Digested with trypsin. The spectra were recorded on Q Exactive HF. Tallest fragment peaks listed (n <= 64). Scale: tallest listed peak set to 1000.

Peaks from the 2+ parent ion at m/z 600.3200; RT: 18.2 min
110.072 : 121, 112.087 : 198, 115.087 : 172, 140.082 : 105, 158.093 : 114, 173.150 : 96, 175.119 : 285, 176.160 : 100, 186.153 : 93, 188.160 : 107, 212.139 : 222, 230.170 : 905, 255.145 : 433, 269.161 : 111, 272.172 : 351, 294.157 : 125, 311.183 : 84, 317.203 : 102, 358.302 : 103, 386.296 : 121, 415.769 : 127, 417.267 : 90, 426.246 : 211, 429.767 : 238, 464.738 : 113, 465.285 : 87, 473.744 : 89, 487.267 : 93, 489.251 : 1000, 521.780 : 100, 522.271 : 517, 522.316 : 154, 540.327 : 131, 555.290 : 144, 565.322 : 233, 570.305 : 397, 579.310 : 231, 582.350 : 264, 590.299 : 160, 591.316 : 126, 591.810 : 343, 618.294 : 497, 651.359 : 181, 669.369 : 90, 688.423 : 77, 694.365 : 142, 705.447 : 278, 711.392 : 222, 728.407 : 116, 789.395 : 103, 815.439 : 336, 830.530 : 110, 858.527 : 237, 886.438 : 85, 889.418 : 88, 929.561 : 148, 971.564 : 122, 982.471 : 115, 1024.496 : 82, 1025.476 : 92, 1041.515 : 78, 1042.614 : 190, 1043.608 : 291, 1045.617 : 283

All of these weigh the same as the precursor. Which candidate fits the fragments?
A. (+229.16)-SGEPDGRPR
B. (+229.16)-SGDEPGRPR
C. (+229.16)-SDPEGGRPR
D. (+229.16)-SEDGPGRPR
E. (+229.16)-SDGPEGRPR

Which one? B, (+229.16)-SGDEPGRPR.

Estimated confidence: 99%
Identified fragments:
ion	m/z
immonium R-NH3	112.087
y1-NH3	158.093
y1	175.119
cleaved tag	230.170
y2-NH3	255.145
y2	272.172
internal-PGR	311.183
b1	317.203
b7++	464.738
b3	489.251
y5-NH3	565.322
y5	582.350
a4	590.299
p-H2O++	591.316
p-NH3++	591.810
b4	618.294
y6-NH3	694.365
y6	711.392